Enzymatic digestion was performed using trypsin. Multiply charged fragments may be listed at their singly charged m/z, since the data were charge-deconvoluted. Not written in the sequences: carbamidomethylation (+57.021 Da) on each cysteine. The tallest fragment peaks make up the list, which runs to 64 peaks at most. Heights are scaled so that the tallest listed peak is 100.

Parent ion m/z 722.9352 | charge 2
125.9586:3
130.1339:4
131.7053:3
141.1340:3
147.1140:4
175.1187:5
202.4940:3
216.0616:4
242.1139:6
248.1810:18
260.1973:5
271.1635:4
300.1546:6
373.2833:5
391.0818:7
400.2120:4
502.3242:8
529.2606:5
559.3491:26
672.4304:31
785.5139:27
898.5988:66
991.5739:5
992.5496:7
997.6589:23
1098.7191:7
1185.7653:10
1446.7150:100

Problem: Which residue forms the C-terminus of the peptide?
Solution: K, lysine.

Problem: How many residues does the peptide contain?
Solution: It contains 14 residues.

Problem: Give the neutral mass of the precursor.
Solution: 1443.856 Da, calculated as (m/z − 1.00728) × 2.

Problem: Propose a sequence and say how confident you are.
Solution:
  GTTSTVLLIGELLK (prob. 99%)

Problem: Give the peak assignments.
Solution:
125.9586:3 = unknown
130.1339:4 = unknown
131.7053:3 = unknown
141.1340:3 = unknown
147.1140:4 = y1
175.1187:5 = unknown
202.4940:3 = unknown
216.0616:4 = unknown
242.1139:6 = b3-H2O
248.1810:18 = unknown
260.1973:5 = y2
271.1635:4 = unknown
300.1546:6 = int. IGE
373.2833:5 = y3
391.0818:7 = unknown
400.2120:4 = unknown
502.3242:8 = y4
529.2606:5 = b6-H2O
559.3491:26 = y5
672.4304:31 = y6
785.5139:27 = y7
898.5988:66 = y8
991.5739:5 = unknown
992.5496:7 = unknown
997.6589:23 = y9
1098.7191:7 = y10
1185.7653:10 = y11
1446.7150:100 = unknown

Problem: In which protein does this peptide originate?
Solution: SFRICE_000619 (LOC118274639, A0A2H1V2E8, Spodoptera frugiperda), residues 91 to 104; the same sequence is also encoded elsewhere (other genes: 1).

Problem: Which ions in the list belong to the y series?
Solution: y1, y2, y3, y4, y5, y6, y7, y8, y9, y10 and y11.

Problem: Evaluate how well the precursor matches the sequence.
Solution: Error in ppm: +0.7 (calculated m/z 722.9347).

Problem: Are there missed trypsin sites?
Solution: No missed cleavages.